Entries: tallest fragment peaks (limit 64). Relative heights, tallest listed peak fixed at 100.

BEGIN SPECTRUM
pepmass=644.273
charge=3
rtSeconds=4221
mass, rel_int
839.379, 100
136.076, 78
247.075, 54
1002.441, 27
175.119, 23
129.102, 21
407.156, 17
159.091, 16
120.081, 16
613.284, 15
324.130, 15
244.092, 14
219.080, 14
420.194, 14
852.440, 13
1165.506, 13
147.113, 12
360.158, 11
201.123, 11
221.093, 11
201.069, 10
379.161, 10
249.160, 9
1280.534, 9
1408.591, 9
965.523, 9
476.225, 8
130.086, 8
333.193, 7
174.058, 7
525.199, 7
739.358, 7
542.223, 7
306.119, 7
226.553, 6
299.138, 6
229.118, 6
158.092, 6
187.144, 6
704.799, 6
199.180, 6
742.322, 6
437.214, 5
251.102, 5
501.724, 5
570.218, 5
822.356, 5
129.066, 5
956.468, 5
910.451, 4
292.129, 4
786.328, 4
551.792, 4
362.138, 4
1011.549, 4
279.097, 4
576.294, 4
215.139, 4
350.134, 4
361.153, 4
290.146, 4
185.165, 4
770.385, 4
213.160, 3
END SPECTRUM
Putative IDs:
* MDIYGADYYPEHWDR | 0.99
PTMs: none | Molecular formula: C88H115N21O27S | Explained intensity: 68% | Measured neutral mass: 1929.797 Da
Fragment annotation: {"y1": 175.12, "y2": 290.15, "y3": 476.23, "y4": 613.28, "y5": 742.32, "y6": 839.38, "y6++": 420.19, "y7": 1002.44, "y7++": 501.72, "y8": 1165.51, "y9": 1280.53, "y11": 1408.59, "y11++": 704.80, "y12++": 786.33, "b2": 247.08, "b3": 360.16, "y1-NH3": 158.09, "y6-NH3": 822.36, "a2": 219.08, "int(GA)": 129.07, "int(DI-CO)": 201.12, "int(YG)": 221.09, "int(DI)": 229.12, "int(GAD)": 244.09, "int(DY-CO)": 251.10, "int(DY)": 279.10, "int(YGA)": 292.13, "int(ADY)": 350.13, "int(YGAD)": 407.16, "Y immonium": 136.08, "W immonium": 159.09}

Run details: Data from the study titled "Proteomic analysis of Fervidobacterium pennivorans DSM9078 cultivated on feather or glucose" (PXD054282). Sample from Fervidobacterium pennivorans DSM 9078. Conditions of this sample: strain: DSM 9078; genome: CP003260. Proteins were subjected to digestion with trypsin. Analysis was carried out on Orbitrap Exploris 480.